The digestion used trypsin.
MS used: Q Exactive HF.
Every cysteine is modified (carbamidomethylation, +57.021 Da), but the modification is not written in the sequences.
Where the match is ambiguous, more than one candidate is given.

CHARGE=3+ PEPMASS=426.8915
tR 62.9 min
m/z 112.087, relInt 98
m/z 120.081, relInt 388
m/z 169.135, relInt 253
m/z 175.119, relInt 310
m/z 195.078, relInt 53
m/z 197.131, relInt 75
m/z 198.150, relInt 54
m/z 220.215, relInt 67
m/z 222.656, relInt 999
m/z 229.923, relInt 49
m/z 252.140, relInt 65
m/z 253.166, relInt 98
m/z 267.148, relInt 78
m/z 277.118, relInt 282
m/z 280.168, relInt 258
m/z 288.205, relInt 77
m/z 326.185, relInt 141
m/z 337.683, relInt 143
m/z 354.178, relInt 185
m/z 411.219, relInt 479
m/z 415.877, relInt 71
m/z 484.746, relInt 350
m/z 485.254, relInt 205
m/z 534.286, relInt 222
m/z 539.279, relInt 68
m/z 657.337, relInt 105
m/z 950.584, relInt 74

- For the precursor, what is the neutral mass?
  1277.653 Da, obtained as 3 × (m/z − 1.00728).

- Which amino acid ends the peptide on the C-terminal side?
  Arginine, i.e. R.

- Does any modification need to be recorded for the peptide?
  No reportable modification.

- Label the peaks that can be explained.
  - y1, 175.119
- y3++, 222.656
- y4++, 280.168
- y5++, 337.683
- y6++, 411.219
- y7++, 484.746
- y8++, 534.286
- y5-NH3, 657.337
- b2-NH3, 195.078
- imm(R-NH3), 112.087
- imm(F), 120.081

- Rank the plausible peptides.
  1) NPVFFDDLRR | very strong, 99%

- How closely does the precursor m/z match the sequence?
  The theoretical value, m/z 426.8912, yields a relative error of +0.8 ppm.

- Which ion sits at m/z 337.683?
  The peak at m/z 337.683 belongs to y5++, i.e. the last 5 residues (DDLRR), charge 2+.

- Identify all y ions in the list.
  y1, y3, y4, y5, y6, y7 and y8.